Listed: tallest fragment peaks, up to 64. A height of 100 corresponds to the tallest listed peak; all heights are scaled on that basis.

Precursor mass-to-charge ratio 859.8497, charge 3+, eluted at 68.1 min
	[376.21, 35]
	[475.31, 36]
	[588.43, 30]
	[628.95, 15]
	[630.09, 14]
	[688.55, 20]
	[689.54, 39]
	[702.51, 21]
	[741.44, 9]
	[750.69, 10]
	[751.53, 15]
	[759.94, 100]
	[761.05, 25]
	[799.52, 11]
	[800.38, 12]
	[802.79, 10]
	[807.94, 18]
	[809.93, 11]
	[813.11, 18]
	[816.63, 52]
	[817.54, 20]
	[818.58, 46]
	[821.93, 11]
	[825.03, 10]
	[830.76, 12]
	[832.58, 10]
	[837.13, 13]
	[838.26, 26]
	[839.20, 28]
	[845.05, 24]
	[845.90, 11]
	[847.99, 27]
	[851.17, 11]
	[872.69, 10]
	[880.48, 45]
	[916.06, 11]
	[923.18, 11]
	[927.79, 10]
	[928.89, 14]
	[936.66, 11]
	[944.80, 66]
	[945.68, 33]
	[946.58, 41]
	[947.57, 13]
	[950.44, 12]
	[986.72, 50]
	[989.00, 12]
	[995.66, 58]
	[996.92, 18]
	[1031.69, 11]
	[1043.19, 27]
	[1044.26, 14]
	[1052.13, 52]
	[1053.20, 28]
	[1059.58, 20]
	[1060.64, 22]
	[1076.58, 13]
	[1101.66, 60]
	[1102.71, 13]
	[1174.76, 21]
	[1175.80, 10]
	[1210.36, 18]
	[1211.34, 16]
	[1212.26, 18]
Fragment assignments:
376.21,y1 +K(tmt)
475.31,y2 +V
588.43,y3 +L
689.54,y4 +T
818.58,y5 +E
946.58,y6 +Q
1059.58,y7 +L
1174.76,y8 +D
799.52,b3 +(tmt)-K(tmt)VL
628.95,b8++
702.51,b9++ +F
759.94,b10++ +D
816.63,b11++ +L
880.48,b12++ +Q
944.80,b13++ +E
995.66,b14++ +T
1052.13,b15++ +L
1101.66,b16++ +V
986.72,b14-H2O++
947.57,y6 isotope
1175.80,y8 isotope
Hits: {"(tmt)-K(tmt)VLAQNSGFDLQETLVK(tmt)": 0.99}
Chemical formula: C108[13C]12H200N25[15N]3O33 | Share of listed intensity explained: 54% | Bond coverage: 10 of 16 | Protein match: T-complex protein 1 subunit zeta (Cct6a, P80317) | Protein positions: 449-465 | Taxon: Mus musculus | Observed mass: 2576.527 Da | Residues whose order the peaks leave open: K1-L3, A4-G8

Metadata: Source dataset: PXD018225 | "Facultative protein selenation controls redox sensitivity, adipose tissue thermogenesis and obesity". The analysed material came from Mus musculus. The peptides result from digestion with trypsin. Spectra were recorded on LTQ Orbitrap Velos using CID fragmentation. Fragment m/z values are accurate only to about 0.5.